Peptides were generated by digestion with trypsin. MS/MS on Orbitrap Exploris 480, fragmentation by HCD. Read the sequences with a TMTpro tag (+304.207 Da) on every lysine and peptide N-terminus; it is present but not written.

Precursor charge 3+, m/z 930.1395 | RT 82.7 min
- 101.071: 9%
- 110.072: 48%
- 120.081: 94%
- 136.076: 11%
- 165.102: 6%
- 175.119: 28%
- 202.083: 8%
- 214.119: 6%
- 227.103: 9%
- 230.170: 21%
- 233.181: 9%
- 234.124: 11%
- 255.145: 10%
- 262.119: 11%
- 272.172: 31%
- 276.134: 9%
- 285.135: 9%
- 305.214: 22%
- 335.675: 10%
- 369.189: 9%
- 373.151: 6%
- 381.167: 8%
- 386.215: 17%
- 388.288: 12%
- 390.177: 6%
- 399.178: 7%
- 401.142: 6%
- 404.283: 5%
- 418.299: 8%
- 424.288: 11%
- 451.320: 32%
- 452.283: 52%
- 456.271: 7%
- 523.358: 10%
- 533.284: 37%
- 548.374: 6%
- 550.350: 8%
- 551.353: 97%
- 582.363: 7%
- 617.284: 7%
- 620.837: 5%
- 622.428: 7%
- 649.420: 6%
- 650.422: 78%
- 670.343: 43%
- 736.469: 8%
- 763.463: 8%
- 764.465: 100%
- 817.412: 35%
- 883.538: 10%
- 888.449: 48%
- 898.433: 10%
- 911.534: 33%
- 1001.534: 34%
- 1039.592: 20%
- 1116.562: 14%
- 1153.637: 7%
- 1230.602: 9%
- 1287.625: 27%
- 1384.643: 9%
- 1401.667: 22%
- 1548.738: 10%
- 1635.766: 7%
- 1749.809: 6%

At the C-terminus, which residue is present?
That is arginine (R).

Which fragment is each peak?
immonium Q = 101.071 | immonium H = 110.072 | immonium F = 120.081 | y1 = 175.119 | internal NS = 202.083 | internal VN = 214.119 | internal NF-CO = 234.124 | y2-NH3 = 255.145 | internal NF = 262.119 | y2 = 272.172 | internal FQ = 276.134 | internal FH = 285.135 | whole tag = 305.214 | y5++ = 335.675 | y3-NH3 = 369.189 | y3 = 386.215 | internal NFQ = 390.177 | internal HFN = 399.178 | internal NGND = 401.142 | a1 = 424.288 | b1 = 452.283 | a2 = 523.358 | y4 = 533.284 | b2 = 551.353 | a3 = 622.428 | b3 = 650.422 | y5 = 670.343 | a4 = 736.469 | b4 = 764.465 | y6 = 817.412 | a5 = 883.538 | y7 = 888.449 | b5 = 911.534 | y8 = 1001.534 | b6 = 1039.592 | y9 = 1116.562 | b7 = 1153.637 | y10 = 1230.602 | y11 = 1287.625 | y12-NH3 = 1384.643 | y12 = 1401.667 | y13 = 1548.738 | y14 = 1635.766 | y15 = 1749.809

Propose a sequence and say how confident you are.
FVVNFQNSFNGNDIAFHFNPR
Probability correct: 99%